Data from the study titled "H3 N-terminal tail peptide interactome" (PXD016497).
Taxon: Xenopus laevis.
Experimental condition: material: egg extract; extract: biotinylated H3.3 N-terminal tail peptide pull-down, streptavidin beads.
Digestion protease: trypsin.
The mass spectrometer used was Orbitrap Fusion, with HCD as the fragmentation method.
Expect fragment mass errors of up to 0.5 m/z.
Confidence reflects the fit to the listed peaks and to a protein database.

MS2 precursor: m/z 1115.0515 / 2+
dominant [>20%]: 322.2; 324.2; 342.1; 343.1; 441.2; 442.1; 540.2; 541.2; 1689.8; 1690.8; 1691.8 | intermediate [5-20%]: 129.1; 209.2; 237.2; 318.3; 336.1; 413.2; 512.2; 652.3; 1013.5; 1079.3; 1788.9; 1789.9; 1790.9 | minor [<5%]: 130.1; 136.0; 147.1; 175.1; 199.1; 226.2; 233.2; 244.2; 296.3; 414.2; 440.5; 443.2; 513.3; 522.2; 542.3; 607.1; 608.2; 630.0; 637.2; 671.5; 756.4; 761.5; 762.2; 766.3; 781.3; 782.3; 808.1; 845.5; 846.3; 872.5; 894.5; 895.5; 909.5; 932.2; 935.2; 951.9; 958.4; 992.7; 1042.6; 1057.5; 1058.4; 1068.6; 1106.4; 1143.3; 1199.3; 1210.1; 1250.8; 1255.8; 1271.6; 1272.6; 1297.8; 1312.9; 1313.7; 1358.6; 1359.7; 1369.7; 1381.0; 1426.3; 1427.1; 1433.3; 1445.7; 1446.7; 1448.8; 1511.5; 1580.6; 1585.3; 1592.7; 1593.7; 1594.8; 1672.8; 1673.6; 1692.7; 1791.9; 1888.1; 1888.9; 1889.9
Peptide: GFHVVPFSSTIYIEQSDFR
Assignment confidence: very high
Modifications: none | Monoisotopic mass: 2228.0902 Da | Precursor mass error: -0.8 ppm | Explained intensity: 71% | Backbone bonds with an ion: 13 of 18 | Measured neutral mass: 2228.088 Da
Fragment annotation:
ion	m/z
y1	175.1
y2	322.2
y5	652.3
y6	781.3
y7	894.5
y8	1057.5
y10	1271.6
y11	1358.6
y12	1445.7
y13	1592.7
y14	1689.8
y14^2	845.5
y15	1788.9
b3	342.1
b4	441.2
b5	540.2
b6	637.2
b9	958.4
b13	1448.8
y14-17	1672.8
b3-18	324.2
b5-18	522.2
b7-18	766.3
a4	413.2
a5	512.2
a7	756.4
immonium Y	136.0
b4 isotope	442.1
b5 isotope	541.2
y6 isotope	782.3
y8 isotope	1058.4
y11 isotope	1359.7
y12 isotope	1446.7
y13 isotope	1593.7
y14-17 isotope	1673.6
y14 isotope	1690.8
y15 isotope	1789.9